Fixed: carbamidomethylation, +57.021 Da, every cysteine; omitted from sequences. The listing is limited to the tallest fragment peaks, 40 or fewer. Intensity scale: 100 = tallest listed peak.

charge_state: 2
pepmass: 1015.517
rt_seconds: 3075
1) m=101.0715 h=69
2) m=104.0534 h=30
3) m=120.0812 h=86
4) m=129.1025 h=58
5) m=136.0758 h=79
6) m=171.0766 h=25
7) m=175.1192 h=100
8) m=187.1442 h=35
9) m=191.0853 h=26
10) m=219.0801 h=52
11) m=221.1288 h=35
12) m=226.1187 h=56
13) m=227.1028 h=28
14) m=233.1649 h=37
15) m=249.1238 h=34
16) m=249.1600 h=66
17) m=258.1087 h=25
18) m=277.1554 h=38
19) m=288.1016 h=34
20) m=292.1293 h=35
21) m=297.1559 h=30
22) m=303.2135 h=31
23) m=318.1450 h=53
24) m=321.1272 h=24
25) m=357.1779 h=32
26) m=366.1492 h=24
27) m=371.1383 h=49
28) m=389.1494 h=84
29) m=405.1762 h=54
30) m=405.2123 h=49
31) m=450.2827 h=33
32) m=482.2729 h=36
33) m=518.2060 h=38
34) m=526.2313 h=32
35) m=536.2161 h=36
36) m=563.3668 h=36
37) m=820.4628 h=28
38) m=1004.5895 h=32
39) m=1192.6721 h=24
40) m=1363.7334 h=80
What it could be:
1) MSSTFIGNSTAIQELFKR - about even, 50%
2) M[Oxidation]SATFIGNSTAIQELFKR - about even, 50%
Peak identities for the leading candidate: 175.1192 [y1], 120.0812 [imm(F)], 389.1494 [b4-H2O], 1363.7334 [y12], 101.0715 [imm(Q)], 219.0801 [b2], 536.2161 [b5-H2O], 563.3668 [y4], 221.1288 [int. TF-CO], 288.1016 [b3-H2O], 249.1238 [int. TF], 450.2827 [y3], 1004.5895 [y8], 303.2135 [y2], 104.0534 [imm(M)], 820.4628 [y6], 191.0853 [a2], 258.1087 [int. QE], 1192.6721 [y10]

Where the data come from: The biological material was derived from Macrostomum lignano. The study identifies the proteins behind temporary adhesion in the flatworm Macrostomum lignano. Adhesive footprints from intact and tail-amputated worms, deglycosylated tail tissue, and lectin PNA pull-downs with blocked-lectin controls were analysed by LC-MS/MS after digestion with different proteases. The digest was prepared with trypsin. How were the spectra acquired? On Q Exactive, using HCD.